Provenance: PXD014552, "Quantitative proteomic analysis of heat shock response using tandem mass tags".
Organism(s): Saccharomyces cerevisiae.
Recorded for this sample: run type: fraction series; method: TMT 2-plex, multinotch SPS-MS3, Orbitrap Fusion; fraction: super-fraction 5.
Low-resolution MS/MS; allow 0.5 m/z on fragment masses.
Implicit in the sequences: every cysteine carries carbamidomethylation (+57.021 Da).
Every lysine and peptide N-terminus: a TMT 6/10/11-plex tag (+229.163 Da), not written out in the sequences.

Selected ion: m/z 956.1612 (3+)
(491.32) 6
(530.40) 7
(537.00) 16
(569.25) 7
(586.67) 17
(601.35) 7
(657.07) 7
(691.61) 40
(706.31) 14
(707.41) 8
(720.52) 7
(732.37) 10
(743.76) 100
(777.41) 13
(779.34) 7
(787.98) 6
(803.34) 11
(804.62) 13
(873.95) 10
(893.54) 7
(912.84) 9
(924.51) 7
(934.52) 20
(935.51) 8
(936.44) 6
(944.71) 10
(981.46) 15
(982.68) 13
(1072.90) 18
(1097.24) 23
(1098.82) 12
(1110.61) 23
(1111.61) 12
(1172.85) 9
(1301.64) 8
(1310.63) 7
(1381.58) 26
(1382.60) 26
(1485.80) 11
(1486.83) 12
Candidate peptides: not identified
Observed mass: 2865.462 Da